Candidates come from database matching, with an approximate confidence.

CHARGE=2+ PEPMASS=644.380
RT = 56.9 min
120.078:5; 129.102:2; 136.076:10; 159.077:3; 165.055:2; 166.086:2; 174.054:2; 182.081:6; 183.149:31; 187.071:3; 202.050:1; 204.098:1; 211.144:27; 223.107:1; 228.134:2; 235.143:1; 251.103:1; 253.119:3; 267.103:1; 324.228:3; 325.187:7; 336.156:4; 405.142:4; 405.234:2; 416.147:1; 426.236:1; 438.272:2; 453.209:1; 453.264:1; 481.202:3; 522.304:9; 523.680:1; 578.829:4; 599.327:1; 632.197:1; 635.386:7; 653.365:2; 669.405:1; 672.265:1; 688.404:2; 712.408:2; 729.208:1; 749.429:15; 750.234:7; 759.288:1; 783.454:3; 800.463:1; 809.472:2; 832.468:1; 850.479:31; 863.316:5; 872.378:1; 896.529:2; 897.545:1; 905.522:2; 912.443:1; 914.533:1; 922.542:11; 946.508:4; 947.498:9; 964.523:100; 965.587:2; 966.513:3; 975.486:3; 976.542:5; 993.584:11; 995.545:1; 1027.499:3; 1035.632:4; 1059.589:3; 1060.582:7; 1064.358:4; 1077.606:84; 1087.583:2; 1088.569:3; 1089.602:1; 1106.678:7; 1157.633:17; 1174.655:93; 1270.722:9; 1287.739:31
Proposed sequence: LPLNTNIRLAY
Match confidence: almost certain, 99%
Could also be: none in contention
Modified residues: none
Molecular formula: C59H98N16O16
Monoisotopic mass: 1286.7347 Da
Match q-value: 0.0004
Protein match: Exportin-1 (XPO1, O14980)
Location: 298-308
Organism: Homo sapiens
Observed mass: 1286.745 Da
Order not fixed by the main ion series: none
Assigned peaks: 182.081: y1 +Y; 253.119: y2 +A; 522.304: y4 +RL; 635.386: y5 +I; 749.429: y6 +N; 850.479: y7 +T; 964.523: y8 +N; 1077.606: y9 +L; 1174.655: y10 +P; 211.144: b2 +LP; 324.228: b3 +L; 438.272: b4 +N; 653.365: b6 +TN; 922.542: b8 +IR; 1035.632: b9 +L; 1106.678: b10 +A; 832.468: y7-H2O; 946.508: y8-H2O; 947.498: y8-NH3; 1059.589: y9-H2O; 1060.582: y9-NH3; 1157.633: y10-NH3; 578.829: y10-H2O 2+; 905.522: b8-NH3; 453.264: b8-NH3 2+; 183.149: a2; 1287.739: precursor; 228.134: internal-LN; 325.187: internal-PLN; 426.236: internal-PLNT; 136.076: imm Y

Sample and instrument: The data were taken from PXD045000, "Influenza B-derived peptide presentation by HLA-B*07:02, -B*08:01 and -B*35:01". Species sampled: Homo sapiens. Sample details: strain: C1R.B*35:01; material: B-lymphoblastoid cells; genotype: transfected with HLA-B*35:01; treatment: uninfected; extract: HLA class I peptides immunopurified with W6/32 antibody; fraction: pool 5. The spectra come from peptides that were not subjected to protease digestion. Measurements were performed with Q Exactive as the instrument.